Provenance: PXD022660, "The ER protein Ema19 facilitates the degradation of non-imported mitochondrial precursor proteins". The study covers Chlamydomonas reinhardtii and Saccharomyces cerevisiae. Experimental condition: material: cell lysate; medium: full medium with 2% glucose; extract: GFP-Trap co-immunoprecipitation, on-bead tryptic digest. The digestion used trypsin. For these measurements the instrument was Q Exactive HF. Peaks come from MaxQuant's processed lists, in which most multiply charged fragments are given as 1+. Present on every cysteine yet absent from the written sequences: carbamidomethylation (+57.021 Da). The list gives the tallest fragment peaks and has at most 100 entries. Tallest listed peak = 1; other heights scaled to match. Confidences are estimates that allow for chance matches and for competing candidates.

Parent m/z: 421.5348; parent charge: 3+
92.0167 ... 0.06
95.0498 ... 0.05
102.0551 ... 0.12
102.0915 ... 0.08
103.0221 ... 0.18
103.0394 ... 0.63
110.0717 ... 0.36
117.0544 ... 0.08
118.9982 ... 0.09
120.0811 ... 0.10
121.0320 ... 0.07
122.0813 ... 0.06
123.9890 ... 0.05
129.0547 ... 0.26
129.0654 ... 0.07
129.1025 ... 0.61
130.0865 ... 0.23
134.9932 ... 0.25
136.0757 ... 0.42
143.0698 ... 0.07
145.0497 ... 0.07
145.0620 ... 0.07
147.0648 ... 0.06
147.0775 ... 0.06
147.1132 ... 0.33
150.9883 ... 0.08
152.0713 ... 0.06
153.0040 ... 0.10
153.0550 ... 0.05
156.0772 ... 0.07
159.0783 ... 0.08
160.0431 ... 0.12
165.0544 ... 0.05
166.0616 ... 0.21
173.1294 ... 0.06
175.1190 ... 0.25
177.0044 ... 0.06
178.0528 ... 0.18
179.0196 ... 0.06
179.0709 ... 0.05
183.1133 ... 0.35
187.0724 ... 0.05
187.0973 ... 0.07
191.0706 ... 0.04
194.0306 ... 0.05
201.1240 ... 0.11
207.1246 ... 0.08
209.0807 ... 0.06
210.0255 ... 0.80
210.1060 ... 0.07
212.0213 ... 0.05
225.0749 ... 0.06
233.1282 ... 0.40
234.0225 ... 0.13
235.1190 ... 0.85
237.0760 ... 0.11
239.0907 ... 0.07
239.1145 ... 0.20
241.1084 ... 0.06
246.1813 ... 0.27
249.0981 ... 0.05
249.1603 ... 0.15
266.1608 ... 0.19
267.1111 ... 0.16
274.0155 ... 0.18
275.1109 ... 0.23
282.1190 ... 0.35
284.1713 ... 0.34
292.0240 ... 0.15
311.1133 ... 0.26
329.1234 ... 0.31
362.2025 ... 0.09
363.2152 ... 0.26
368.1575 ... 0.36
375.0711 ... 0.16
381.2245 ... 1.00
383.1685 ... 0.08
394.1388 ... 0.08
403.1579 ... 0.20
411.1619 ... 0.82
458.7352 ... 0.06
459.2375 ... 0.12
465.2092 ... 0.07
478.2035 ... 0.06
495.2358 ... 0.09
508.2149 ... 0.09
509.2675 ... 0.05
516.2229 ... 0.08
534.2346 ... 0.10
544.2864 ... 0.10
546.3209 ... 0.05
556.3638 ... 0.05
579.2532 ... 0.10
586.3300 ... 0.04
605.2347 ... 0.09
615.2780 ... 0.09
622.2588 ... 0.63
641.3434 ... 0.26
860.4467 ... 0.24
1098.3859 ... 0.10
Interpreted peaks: y1 147.1132, y2 284.1713, y3 381.2245, y4 544.2864, y5 641.3434, b1 145.0620, b2 282.1190, b3 411.1619, b4 508.2149, b5 622.2588, y1-H2O 129.1025, y1-NH3 130.0865, y2-H2O 266.1608, y3-H2O 363.2152, b5-NH3 605.2347, a3 383.1685, int HEPN 478.2035, int PYPH 495.2358, E immonium 102.0551, H immonium 110.0717, Y immonium 136.0757
Sequences that fit:
1. [+43.0058]-THEPNPYPHK | leaning